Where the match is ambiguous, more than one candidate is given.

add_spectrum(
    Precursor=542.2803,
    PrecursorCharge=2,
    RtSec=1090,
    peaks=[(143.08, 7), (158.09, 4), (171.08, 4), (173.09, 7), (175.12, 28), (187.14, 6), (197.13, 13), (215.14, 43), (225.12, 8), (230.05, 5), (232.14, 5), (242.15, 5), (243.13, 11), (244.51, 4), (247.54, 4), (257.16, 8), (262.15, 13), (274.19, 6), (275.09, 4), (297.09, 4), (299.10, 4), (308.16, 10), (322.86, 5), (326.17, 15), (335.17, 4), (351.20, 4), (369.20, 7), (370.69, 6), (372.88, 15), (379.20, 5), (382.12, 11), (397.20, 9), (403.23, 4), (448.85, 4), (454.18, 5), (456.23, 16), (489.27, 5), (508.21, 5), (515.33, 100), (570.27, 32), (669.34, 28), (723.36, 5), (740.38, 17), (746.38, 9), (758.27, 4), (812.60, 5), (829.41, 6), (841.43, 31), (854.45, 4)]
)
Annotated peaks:
y1 175.12
y2 232.14
y3 369.20
y4 456.23
y5 570.27
y6 669.34
y6++ 335.17
y7 740.38
y7++ 370.69
y8 841.43
b2 243.13
y1-NH3 158.09
y7-NH3 723.36
b2-H2O 225.12
b3-H2O 326.17
a2 215.14
TA internal 173.09
Call: ELTAVNSHGR (99%)
Formula: C44H74N16O16
Calculated monoisotopic mass: 1082.5469 Da
Explained intensity: 47%
Protein match: tRNA/rRNA methyltransferase SpoU type domain-containing protein (PTSG_06570, F2UG67)
Organism: Salpingoeca rosetta
Measured neutral mass: 1082.546 Da

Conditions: The sample was digested using trypsin.